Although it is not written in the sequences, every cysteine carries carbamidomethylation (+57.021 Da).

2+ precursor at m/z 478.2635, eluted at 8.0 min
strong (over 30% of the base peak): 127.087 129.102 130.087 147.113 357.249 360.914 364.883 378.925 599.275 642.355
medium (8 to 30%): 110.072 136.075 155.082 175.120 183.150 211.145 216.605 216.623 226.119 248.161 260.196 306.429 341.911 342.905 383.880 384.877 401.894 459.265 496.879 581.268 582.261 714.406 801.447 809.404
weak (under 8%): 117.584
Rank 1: GPSNKDPLK
Estimated probability: 99%
Modified residues: none
Theoretical neutral mass: 954.5134 Da
Matched intensity: 60%
Bond coverage: 5 of 8
From protein: Ribosomal protein L31e (H312_03383, A0A059EWE0)
Location: 81-89
Taxon: Anncaliia algerae
Observed mass: 954.512 Da
Annotation: 147.113 is y1, 260.196 is y2, 357.249 is y3, 714.406 is y6, 801.447 is y7, 155.082 is b2, 599.275 is b6, 809.404 is b8, 129.102 is y1-H2O, 130.087 is y1-NH3, 581.268 is b6-H2O, 582.261 is b6-NH3, 127.087 is a2, 183.150 is int(PL-CO), 211.145 is int(PL)

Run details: The sample comes from Anncaliia algerae. Recorded for this sample: material: purified polar tubes from germinated spores; extract: total extract: 2.5% SDS with 100 mM DTT. Proteolysis was carried out with trypsin. How were the spectra acquired? On Q Exactive HF, using HCD.